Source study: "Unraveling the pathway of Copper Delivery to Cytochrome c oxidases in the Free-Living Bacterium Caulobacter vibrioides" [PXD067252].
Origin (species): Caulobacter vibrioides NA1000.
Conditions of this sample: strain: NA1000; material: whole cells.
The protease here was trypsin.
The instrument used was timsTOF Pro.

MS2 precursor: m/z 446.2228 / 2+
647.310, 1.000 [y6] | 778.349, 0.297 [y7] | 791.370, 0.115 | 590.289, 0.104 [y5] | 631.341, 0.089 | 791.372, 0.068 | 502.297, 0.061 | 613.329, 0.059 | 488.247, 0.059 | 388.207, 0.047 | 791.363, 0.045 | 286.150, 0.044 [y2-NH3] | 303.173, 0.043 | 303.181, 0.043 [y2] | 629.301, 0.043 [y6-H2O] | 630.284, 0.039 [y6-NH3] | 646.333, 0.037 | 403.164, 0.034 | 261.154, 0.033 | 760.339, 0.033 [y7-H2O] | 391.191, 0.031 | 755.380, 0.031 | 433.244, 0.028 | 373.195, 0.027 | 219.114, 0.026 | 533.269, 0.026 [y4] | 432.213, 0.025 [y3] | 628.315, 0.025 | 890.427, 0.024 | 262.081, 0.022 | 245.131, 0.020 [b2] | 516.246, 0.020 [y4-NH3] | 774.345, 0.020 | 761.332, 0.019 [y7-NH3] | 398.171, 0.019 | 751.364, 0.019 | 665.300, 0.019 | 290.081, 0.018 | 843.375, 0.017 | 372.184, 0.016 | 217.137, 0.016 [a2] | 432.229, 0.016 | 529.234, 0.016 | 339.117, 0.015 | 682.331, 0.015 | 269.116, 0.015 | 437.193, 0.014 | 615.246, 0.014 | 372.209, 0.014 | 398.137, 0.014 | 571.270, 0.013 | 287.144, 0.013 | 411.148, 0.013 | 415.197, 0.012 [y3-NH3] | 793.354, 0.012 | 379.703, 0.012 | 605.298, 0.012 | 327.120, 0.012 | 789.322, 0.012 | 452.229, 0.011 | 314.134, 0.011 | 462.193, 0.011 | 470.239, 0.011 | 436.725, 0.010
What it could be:
* LMGGTEQR [0.99]
Modified residues: none
Theoretical neutral mass: 890.4280 Da
Explained intensity: 57%
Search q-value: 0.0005
Protein match: Ribosome maturation factor RimP (rimP, B8GX01)
Taxon: Caulobacter vibrioides
Observed mass: 890.431 Da